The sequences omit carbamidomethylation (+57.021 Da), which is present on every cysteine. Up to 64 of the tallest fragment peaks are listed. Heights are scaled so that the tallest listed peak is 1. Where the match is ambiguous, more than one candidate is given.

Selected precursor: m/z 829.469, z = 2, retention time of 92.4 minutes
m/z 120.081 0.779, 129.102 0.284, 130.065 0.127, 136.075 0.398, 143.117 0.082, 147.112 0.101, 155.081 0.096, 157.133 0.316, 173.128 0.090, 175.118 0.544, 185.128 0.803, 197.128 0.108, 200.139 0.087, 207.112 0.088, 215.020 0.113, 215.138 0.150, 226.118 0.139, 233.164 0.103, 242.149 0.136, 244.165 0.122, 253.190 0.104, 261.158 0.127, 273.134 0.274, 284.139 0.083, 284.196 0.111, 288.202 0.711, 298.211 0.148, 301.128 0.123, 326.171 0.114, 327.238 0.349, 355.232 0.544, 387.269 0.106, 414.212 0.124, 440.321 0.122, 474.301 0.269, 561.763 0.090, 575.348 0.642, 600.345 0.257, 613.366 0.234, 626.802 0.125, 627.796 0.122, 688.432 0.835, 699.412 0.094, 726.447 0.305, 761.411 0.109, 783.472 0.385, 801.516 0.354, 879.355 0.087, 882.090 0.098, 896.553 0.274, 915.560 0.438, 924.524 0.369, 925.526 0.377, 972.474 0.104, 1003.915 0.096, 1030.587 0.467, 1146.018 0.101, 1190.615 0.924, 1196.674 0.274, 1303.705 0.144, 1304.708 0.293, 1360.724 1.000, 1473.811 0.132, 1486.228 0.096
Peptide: IALGLCDNLLTSVIR - very strong
Chemical formula: C72H128N20O22S; Calculated mass: 1656.9233 Da; Explained intensity: 55%; Neutral mass: 1656.923 Da; Order not shown by the fragments: I1-A2
Assignments:
- 175.118: y1 +R
- 288.202: y2 +I
- 387.269: y3 +V
- 474.301: y4 +S
- 575.348: y5 +T
- 688.432: y6 +L
- 801.516: y7 +L
- 915.560: y8 +N
- 1030.587: y9 +D
- 1190.615: y10 +C
- 1303.705: y11 +L
- 1360.724: y12 +G
- 1473.811: y13 +L
- 185.128: b2 +IA
- 298.211: b3 +L
- 355.232: b4 +G
- 157.133: a2
- 327.238: a4
- 197.128: LT-H2O internal
- 215.138: LT internal
- 242.149: ALG internal
- 284.196: LGL internal

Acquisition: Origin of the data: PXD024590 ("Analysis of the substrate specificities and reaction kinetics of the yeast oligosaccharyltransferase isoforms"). The analysed material came from Saccharomyces cerevisiae. The study compares the two isoforms of the yeast oligosaccharyltransferase complex, containing either Ost3p or Ost6p, purified from engineered strains that express only one isoform. Mass spectrometry of the purified complexes measured glycosylation site occupancy (after EndoH treatment) and site-specific glycan profiles on the complex glycoproteins Stt3p, Wbp1p and Ost1p. Kinetic assays with synthetic peptides and lipid-linked oligosaccharides were done separately by UPLC. Recorded for this sample: strain: BY4742 derivative; material: purified oligosaccharyltransferase complex; genotype: OST3 complex only (ost6 deletion, OST3 overexpression, OST4-1D4 tag); extract: tryptic peptides, EndoH deglycosylated. The peptides result from digestion with trypsin. Spectra were acquired by HCD fragmentation; the instrument was Q Exactive.